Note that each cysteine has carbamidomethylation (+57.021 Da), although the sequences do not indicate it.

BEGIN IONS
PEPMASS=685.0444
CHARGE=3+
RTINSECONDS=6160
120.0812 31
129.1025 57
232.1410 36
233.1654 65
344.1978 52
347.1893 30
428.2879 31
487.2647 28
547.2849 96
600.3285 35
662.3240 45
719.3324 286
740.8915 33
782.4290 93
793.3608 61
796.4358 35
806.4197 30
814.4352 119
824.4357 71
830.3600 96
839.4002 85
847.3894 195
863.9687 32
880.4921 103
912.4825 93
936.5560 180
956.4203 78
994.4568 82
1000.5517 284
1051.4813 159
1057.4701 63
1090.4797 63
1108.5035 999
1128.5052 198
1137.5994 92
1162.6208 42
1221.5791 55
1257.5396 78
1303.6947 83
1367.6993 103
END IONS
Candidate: TKPVFITEHPQIM[Oxidation]SPLAK
P(correct): 0.90
Share of listed intensity explained: 30%
Peak identities: imm. F = 120.0812; y1-H2O = 129.1025; y4 = 428.2879; y13 2+ = 740.8915; y14-CH4SO 2+ = 782.4290; y14 2+ = 814.4352; y15 2+ = 863.9687; y16-CH4SO 2+ = 880.4921; y16 2+ = 912.4825; y9-CH4SO = 936.5560; y9 = 1000.5517; y10 = 1137.5994; y12-CH4SO = 1303.6947; y12 = 1367.6993
Likely co-fragmented peptide: IEATYEEWMAK (2+), giving y6 = 793.3608; y7 = 956.4203; y8 = 1057.4701; y9 = 1128.5052; y10 = 1257.5396

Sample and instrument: Species in the dataset: Homo sapiens and Toxoplasma gondii RH. Conditions of this sample: strain: RH AP2XII-1 mAID / AP2XI-2 mAID; material: infected human foreskin fibroblast cells; genotype: AP2XII-1 and AP2XI-2 conditional double knockdown (auxin-inducible degron); treatment: indole-3-acetic acid (AP2 depletion); time: 48 h; medium: DMEM with 10% fetal bovine serum. Enzyme used for proteolysis: trypsin. Acquisition was done on Q Exactive HF.